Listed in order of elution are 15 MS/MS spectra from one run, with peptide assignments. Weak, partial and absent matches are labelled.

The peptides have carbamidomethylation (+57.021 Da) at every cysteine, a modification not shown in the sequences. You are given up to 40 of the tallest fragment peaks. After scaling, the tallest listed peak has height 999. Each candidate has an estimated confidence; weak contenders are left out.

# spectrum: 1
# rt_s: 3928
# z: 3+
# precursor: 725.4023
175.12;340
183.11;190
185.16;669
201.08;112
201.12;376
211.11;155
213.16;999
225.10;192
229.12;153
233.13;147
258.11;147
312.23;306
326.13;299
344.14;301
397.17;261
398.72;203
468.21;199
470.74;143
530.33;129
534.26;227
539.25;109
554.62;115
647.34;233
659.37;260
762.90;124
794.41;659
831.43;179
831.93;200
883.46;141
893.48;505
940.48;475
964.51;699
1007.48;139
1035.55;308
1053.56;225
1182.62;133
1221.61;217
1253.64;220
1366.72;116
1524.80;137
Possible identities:
1. IVVLSHGTIAEIGSHEELLR selected as M+1 99%
Assigned peaks: 175.12 y_1, 183.11 LS-H2O internal, 185.16 a_2, 201.08 AE internal, 201.12 LS internal, 213.16 b_2, 225.10 SH internal, 312.23 b_3, 398.72 y_6 2+, 470.74 y_8 2+, 530.33 y_4, 659.37 y_5, 762.90 y_14 2+, 831.43 y_15 2+, 831.93 y_15 2+ 13C, 883.46 y_7, 940.48 y_8, 1035.55 y_9-H2O, 1053.56 y_9, 1182.62 y_10, 1253.64 y_11, 1366.72 y_12, 1524.80 y_14

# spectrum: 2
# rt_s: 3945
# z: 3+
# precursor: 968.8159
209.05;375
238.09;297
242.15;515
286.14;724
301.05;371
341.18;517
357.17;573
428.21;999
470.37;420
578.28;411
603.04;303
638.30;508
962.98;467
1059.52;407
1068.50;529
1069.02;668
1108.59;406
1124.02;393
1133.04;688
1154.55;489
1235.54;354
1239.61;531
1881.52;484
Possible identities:
1. ADVAAVLGAPDKIVEANDHEIHHYYR selected as M+1 60%
2. ADVAAVLGAPDKIVEAN[Deamidated]DHEIHHYYR 30%
Either deamidation, or the instrument picked a heavier isotope.
Assigned peaks (top candidate): 242.15 VAA internal, 286.14 b_3, 341.18 PDK internal, 357.17 b_4, 428.21 b_5, 638.30 y_4, 1059.52 y_17-H2O 2+, 1068.50 y_17 2+, 1108.59 b_12, 1124.02 y_19-NH3 2+, 1154.55 y_8

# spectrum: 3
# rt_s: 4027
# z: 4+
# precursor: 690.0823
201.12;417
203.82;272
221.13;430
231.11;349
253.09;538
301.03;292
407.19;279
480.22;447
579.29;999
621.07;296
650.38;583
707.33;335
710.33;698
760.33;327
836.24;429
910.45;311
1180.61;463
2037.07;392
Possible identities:
1. HDVQVMIEGPGHVPMHMIQVNMEK selected as M+1 60%
Assigned peaks: 253.09 b_2, 407.19 y_3, 480.22 b_4, 579.29 b_5, 710.33 b_6

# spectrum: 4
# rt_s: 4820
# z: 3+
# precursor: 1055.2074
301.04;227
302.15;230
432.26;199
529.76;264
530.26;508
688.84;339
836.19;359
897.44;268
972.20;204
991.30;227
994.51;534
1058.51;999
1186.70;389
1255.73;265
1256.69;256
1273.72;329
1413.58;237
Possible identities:
1. LLAPHGITVNAVSPGFIDSGSAPPEELAGM[Oxidation]AK selected as M+1 60%
Assigned peaks: 302.15 PGF internal, 529.76 y_10 2+, 530.26 PGFID internal, 994.51 y_10-CH4SO, 1058.51 y_10, 1186.70 b_12, 1255.73 b_13-H2O, 1256.69 b_13-NH3, 1273.72 b_13

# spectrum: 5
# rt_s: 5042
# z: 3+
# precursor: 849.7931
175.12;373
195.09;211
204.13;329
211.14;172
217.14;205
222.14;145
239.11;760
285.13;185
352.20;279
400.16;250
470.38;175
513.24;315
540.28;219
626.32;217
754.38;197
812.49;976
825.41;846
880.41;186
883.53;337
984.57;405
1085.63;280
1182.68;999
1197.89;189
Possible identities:
1. FHDLLQAPSIGGQPTTAPLLSVAGR selected as M+1 99%
Assigned peaks: 175.12 y_1, 211.14 PL internal, 285.13 b_2, 400.16 b_3, 513.24 b_4, 540.28 PSIGGQ internal, 626.32 b_5, 754.38 b_6, 812.49 y_8, 825.41 b_7, 883.53 y_9, 984.57 y_10, 1085.63 y_11, 1182.68 y_12

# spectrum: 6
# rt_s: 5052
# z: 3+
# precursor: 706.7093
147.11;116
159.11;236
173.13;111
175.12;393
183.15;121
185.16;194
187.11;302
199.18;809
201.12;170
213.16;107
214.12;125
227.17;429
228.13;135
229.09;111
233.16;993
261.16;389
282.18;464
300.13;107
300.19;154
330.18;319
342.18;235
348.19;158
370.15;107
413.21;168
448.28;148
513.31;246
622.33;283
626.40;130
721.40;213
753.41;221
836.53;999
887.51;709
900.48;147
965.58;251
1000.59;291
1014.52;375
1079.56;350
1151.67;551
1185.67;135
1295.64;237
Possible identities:
1. IIILTMHSEPNFVTQAFR selected as M+1 90%
Assigned peaks: 175.12 y_1, 199.18 a_2, 227.17 b_2, 330.18 FVT-H2O internal, 348.19 FVT internal, 370.15 TMH internal, 622.33 y_5, 721.40 y_6, 1079.56 y_9, 1295.64 y_11

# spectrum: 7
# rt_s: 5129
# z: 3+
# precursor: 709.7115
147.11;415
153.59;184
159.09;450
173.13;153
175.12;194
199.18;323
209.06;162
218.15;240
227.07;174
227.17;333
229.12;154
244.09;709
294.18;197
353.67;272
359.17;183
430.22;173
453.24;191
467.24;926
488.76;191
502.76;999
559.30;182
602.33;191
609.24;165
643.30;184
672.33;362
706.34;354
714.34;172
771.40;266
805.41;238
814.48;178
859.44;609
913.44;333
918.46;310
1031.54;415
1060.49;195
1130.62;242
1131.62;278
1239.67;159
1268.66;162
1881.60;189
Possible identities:
1. RSDALEVFLVHPGGPFWAK selected as M+1 99%
Assigned peaks: 147.11 y_1, 159.09 Imm-W, 218.15 y_2, 359.17 b_3, 430.22 y_8 2+, 672.33 b_6, 771.40 b_7, 859.44 y_8, 918.46 b_8, 1031.54 b_9, 1130.62 b_10, 1131.62 b_10 13C

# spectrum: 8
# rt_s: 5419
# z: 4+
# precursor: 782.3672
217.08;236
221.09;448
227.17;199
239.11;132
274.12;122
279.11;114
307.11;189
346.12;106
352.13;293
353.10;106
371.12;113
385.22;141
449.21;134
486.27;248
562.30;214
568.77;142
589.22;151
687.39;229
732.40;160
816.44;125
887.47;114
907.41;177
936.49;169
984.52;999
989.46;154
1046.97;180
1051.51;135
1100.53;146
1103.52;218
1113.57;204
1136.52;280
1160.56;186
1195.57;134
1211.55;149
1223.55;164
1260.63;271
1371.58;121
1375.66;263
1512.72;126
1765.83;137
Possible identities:
1. SIEDGSFAIIDHEAGAHDFEPAEWQVVR selected as M+1 90%
Assigned peaks: 687.39 y_5, 816.44 y_6, 887.47 y_7, 984.52 y_8, 989.46 y_17 2+, 1046.97 y_18 2+, 1103.52 y_19 2+, 1113.57 y_9, 1195.57 y_21 2+, 1260.63 y_10, 1375.66 y_11, 1512.72 y_12

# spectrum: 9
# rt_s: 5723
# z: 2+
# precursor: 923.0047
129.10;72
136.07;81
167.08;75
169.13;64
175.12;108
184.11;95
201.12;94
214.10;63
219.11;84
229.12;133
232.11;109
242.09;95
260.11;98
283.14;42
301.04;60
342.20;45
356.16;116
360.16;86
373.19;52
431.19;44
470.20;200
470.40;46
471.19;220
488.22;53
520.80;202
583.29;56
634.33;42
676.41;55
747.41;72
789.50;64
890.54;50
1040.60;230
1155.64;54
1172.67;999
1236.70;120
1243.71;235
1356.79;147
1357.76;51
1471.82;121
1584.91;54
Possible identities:
1. QMLDLAPGQTLFLIQR selected as M+1 99%
Assigned peaks: 175.12 y_1, 201.12 LD-CO internal, 229.12 LD internal, 232.11 a_2, 242.09 b_2-H2O, 260.11 b_2, 283.14 PGQ internal, 342.20 LDL internal, 356.16 b_3-NH3, 360.16 MLD internal, 373.19 b_3, 470.20 b_4-H2O, 471.19 b_4-NH3, 488.22 b_4, 583.29 b_5-H2O, 676.41 y_5, 789.50 y_6, 890.54 y_7, 1155.64 y_10-NH3, 1172.67 y_10, 1243.71 y_11, 1356.79 y_12, 1471.82 y_13, 1584.91 y_14

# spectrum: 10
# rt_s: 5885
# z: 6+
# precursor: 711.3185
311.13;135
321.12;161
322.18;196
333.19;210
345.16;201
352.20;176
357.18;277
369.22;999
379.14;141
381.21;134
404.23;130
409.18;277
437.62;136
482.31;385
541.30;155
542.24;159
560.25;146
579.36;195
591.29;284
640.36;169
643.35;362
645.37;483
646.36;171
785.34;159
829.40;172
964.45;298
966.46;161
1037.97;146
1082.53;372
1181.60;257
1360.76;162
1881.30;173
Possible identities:
1. ANCTLPGAATGCSTANTFENFFPTNHIHMGYMDVQAWK selected as M+3 55%
Assigned peaks: 333.19 y_2, 404.23 y_3, 542.24 b_5-H2O, 560.25 b_5, 785.34 b_8, 964.45 y_16 2+, 1037.97 y_17 2+

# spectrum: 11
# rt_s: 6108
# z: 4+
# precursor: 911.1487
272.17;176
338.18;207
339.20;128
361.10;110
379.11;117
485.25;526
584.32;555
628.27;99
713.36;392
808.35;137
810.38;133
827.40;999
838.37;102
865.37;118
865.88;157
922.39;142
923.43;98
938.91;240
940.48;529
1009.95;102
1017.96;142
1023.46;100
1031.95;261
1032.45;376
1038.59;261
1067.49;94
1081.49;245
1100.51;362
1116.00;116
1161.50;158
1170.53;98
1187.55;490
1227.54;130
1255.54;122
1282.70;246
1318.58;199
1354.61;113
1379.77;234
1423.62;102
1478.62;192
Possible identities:
1. ASTQSFWPVSHRDDDFWVCMSCLNEVFYR selected as M+2 99%
Assigned peaks: 338.18 y_2, 361.10 CMS-H2O internal, 379.11 CMS internal, 485.25 y_3, 584.32 y_4, 713.36 y_5, 808.35 b_7, 810.38 y_6-NH3, 827.40 y_6, 865.37 b_15 2+, 865.88 b_15 2+ 13C, 938.91 b_16 2+, 940.48 y_7, 1031.95 b_17 2+, 1032.45 b_17 2+ 13C, 1081.49 b_18 2+, 1100.51 y_8, 1161.50 b_19 2+, 1170.53 y_9-NH3, 1187.55 y_9, 1318.58 y_10, 1478.62 y_11

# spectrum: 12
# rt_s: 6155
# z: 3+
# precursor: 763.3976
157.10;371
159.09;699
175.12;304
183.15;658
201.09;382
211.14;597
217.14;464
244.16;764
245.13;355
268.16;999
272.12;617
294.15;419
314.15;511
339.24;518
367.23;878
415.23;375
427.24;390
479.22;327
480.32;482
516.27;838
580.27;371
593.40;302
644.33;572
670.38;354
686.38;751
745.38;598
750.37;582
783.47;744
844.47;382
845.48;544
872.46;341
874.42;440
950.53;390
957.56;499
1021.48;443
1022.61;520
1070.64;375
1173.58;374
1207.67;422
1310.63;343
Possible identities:
1. GVYPGLVLLHDWWGLTGQM[Oxidation]K selected as M+2 85%
Assigned peaks: 157.10 b_2, 159.09 Imm-W, 294.15 y_2, 415.23 y_4-CH4SO, 516.27 y_5-CH4SO, 580.27 y_5, 686.38 b_7, 750.37 y_7, 872.46 y_8-CH4SO, 1310.63 y_11-CH4SO

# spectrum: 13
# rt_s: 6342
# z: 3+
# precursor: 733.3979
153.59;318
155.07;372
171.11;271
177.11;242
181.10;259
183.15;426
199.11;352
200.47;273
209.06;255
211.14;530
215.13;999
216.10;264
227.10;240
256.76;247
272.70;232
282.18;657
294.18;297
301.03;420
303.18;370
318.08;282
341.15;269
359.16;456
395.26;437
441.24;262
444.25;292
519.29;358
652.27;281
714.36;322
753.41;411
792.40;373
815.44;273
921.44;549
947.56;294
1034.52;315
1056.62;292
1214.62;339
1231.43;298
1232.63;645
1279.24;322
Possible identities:
1. AATDLPLALVPTLEAMAWSVK selected as M+1 90%
Assigned peaks: 282.18 PLA internal, 341.15 b_4-H2O, 359.16 b_4, 395.26 LPLA internal, 441.24 PTLE internal, 519.29 y_4, 753.41 b_8, 792.40 y_7, 921.44 y_8, 947.56 b_10-H2O, 1034.52 y_9, 1214.62 y_11-H2O, 1232.63 y_11

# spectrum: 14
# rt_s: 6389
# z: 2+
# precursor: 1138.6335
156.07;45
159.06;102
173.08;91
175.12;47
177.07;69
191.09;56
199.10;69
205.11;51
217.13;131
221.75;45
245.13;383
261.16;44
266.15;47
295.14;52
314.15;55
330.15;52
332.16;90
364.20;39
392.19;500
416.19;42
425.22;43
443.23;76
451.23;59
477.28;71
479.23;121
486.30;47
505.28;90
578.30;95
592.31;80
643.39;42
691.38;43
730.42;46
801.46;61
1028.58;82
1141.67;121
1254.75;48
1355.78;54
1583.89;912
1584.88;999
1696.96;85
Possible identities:
1. VSPFFIPMTIINLASGQVAIR selected as M+2 99%
Assigned peaks: 175.12 y_1, 266.15 b_3-H2O, 314.15 SPF-H2O internal, 330.15 PMT internal, 332.16 SPF internal, 392.19 PFF internal, 443.23 IPMT internal, 479.23 SPFF internal, 505.28 PFFI internal, 578.30 b_5, 643.39 y_6, 691.38 b_6, 730.42 y_7, 801.46 y_8, 1028.58 y_10, 1141.67 y_11, 1254.75 y_12, 1355.78 y_13, 1583.89 y_15, 1584.88 y_15 13C, 1696.96 y_16

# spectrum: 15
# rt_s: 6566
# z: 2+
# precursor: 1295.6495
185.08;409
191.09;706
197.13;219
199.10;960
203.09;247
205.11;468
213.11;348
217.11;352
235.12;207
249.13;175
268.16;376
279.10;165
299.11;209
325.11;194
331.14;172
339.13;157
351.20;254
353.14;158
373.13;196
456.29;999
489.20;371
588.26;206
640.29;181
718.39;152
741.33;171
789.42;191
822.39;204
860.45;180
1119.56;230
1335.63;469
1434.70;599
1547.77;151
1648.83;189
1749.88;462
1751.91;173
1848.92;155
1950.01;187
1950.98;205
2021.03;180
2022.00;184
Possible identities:
1. DAADPVATVTTIVSEMQAAFDARPI selected as M+1 99%
Assigned peaks: 197.13 PV internal, 268.16 PVA internal, 373.13 b_4, 456.29 y_4, 640.29 b_7, 718.39 y_6, 741.33 b_8, 789.42 y_7, 822.39 b_9-H2O, 860.45 y_8, 1119.56 y_10, 1335.63 y_12, 1434.70 y_13, 1547.77 y_14, 1648.83 y_15, 1749.88 y_16, 1848.92 y_17, 1950.01 y_18, 2021.03 y_19

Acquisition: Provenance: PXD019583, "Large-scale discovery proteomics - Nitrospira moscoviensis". Organism: Nitrospira moscoviensis. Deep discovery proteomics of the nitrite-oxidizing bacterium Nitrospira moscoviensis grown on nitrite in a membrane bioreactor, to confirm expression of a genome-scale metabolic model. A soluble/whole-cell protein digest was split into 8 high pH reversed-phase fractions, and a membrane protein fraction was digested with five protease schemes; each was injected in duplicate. Conditions of this sample: run type: fraction series; strain: M-1; genome: NZ_CP011801.1; material: cells; medium: NOB mineral salts medium with nitrite; setting: membrane bioreactor, steady state; extract: soluble protein fraction, high pH reversed-phase fractionated; fraction: high pH fraction 8. Proteins were proteolysed with trypsin. The mass spectrometer was Q Exactive.